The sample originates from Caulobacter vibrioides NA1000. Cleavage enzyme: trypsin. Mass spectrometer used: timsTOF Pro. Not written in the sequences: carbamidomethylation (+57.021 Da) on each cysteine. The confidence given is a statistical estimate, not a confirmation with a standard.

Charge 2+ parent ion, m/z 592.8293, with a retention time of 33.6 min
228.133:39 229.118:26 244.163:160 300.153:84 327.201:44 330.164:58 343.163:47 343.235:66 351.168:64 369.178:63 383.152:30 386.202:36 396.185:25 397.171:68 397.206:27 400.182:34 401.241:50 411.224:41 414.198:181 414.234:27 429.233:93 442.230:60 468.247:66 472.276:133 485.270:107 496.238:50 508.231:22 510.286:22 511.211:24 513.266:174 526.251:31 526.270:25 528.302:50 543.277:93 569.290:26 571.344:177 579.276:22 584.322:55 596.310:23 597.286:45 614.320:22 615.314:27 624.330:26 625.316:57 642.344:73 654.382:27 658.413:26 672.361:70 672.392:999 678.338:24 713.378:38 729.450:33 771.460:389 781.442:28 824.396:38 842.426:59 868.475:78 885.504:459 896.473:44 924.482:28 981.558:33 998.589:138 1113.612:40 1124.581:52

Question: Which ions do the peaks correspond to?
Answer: y2 +PK at 244.163, y3 +V at 343.235, y4 +E at 472.276, y5 +V at 571.344, y6 +T at 672.392, y7 +V at 771.460, y8 +N at 885.504, y9 +L at 998.589, y10 +D at 1113.612, b3 +ADL at 300.153, b4 +N at 414.198, b5 +V at 513.266, b6 +T at 614.320, b7 +V at 713.378, b8 +E at 842.426, y6-H2O at 654.382, y8-NH3 at 868.475, y9-NH3 at 981.558, b4-H2O at 396.185, b4-NH3 at 397.171, b5-NH3 at 496.238, b6-H2O at 596.310, b6-NH3 at 597.286, a4 at 386.202, a5 at 485.270, prec-NH3^2+ at 584.322, int(LN) at 228.133, int(DL) at 229.118, int(LNV) at 327.201, int(TVE) at 330.164, int(DLN) at 343.163, int(NVTV) at 414.234, int(VTVE) at 429.233, int(DLNV) at 442.230

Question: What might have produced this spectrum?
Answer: ADLNVTVEVPK - very high

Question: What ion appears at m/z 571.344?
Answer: m/z 571.344 is labelled y5, which refers to the last 5 residues (VEVPK), charge 1+.

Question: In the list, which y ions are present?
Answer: y2, y3, y4, y5, y6, y7, y8, y9 and y10.